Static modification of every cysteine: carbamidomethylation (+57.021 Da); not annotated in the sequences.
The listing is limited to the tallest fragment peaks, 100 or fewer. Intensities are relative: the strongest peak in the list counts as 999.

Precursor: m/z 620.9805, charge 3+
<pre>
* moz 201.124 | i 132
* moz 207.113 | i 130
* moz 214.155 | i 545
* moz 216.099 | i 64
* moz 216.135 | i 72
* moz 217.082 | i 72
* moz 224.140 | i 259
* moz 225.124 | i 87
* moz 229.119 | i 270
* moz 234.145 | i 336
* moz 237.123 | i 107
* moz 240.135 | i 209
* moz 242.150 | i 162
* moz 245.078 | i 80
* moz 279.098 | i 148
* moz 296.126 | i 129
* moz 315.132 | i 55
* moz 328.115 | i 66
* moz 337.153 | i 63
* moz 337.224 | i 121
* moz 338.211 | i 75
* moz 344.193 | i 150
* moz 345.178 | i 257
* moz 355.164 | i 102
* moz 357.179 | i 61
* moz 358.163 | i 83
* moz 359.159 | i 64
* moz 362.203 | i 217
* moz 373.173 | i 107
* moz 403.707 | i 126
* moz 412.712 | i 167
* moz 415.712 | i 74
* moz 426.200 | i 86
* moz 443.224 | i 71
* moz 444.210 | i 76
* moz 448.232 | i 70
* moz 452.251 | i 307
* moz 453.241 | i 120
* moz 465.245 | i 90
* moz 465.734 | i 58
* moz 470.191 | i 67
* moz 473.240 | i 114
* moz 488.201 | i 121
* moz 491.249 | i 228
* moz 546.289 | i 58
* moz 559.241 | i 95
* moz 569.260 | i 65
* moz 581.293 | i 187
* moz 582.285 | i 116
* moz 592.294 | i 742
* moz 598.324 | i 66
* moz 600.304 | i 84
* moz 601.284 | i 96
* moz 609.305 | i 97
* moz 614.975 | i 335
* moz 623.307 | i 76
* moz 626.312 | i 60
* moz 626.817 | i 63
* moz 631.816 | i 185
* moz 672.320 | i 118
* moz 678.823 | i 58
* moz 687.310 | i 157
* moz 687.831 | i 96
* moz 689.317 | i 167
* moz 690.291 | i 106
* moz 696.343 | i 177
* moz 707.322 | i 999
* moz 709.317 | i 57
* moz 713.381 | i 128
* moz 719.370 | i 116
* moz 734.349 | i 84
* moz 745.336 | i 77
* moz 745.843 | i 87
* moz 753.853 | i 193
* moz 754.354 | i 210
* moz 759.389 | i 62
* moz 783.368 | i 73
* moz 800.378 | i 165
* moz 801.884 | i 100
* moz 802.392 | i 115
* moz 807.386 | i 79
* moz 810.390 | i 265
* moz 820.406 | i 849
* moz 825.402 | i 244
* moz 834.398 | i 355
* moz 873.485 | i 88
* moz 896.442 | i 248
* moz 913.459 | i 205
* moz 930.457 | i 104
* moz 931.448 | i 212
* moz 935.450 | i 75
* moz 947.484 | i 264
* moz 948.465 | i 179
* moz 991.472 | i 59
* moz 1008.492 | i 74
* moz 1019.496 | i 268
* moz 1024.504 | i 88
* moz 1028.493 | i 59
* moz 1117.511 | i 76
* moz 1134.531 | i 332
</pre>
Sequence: QLLDEKDAQLDTEQSK
ID confidence: secure, 99%
Close rivals: -
Theoretical neutral mass: 1859.9113 Da
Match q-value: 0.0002
Protein: Inter-alpha-trypsin inhibitor heavy chain H4-like isoform X1 (LOC113522488, A0A6J3CFW0)
Position in protein: 685-700
Observed mass: 1859.920 Da
Assignments: 201.124 [internal-LD-CO], 214.155 [a2], 216.099 [internal-QS], 216.135 [y2-H2O], 217.082 [internal-DT], 224.140 [b2-H2O], 225.124 [b2-NH3], 229.119 [internal-LD], 234.145 [y2], 237.123 [y4-H2O^2], 242.150 [b2], 245.078 [internal-DE], 315.132 [internal-DAQ], 337.224 [b3-H2O], 338.211 [b3-NH3], 344.193 [y3-H2O], 345.178 [y3-NH3], 355.164 [internal-DEK-H2O], 357.179 [internal-QLD], 358.163 [internal-LDE], 359.159 [internal-TEQ], 362.203 [y3], 373.173 [internal-DEK], 412.712 [b7-H2O^2], 443.224 [internal-KDAQ], 444.210 [internal-EKDA], 448.232 [b8-H2O^2], 452.251 [b4-H2O], 465.734 [y8-H2O^2], 473.240 [y4-H2O], 488.201 [internal-DEKD], 491.249 [y4], 581.293 [b5-H2O], 592.294 [y5], 614.975 [precursor-H2O^3], 623.307 [y11-NH3^2], 626.312 [b11-H2O^2], 626.817 [b11-H2O^2+i], 631.816 [y11^2], 687.831 [y12-NH3^2], 689.317 [y6-H2O], 690.291 [y6-NH3], 696.343 [y12^2], 707.322 [y6], 745.336 [y13-NH3^2], 745.843 [y13-NH3^2+i], 753.853 [y13^2], 754.354 [y13^2+i], 801.884 [y14-NH3^2], 802.392 [y7-H2O], 810.390 [y14^2], 820.406 [y7], 825.402 [b7-NH3], 896.442 [b8-NH3], 913.459 [b8], 930.457 [y8-H2O], 948.465 [y8], 1019.496 [y9], 1024.504 [b9-NH3], 1117.511 [y10-NH3], 1134.531 [y10]

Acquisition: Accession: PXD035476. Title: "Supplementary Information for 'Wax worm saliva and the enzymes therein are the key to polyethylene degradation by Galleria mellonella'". The sample is from Galleria mellonella. Experimental condition: material: saliva; time: larva; medium: beeswax. The peptides come from proteins digested with trypsin. MS used: Q Exactive HF.